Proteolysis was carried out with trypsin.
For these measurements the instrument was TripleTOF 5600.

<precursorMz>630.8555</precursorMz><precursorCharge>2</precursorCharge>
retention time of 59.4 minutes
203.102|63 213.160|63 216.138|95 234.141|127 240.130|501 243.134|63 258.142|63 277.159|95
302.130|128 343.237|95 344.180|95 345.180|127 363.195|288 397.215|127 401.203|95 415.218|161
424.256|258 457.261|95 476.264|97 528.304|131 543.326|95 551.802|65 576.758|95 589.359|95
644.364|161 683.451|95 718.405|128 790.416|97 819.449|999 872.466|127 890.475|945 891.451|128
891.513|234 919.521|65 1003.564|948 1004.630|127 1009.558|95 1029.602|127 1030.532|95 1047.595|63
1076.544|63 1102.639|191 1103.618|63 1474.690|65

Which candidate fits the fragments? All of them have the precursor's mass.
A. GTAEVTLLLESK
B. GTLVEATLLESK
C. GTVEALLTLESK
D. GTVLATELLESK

Candidate D. How many b and y ions does each candidate match? 4 for A, 5 for B, 5 for C and 9 for D.

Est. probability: 0.99
Assignments:
  213.160 int(VL)
  216.138 y2-H2O
  234.141 y2
  240.130 b3-H2O
  243.134 int(EL)
  258.142 b3
  344.180 int(TEL)
  345.180 y3-H2O
  415.218 int(LATE)
  424.256 b5-H2O
  457.261 int(TELL)
  476.264 y4
  589.359 y5
  718.405 y6
  819.449 y7
  872.466 y8-H2O
  890.475 y8
  1003.564 y9
  1009.558 b10-H2O
  1102.639 y10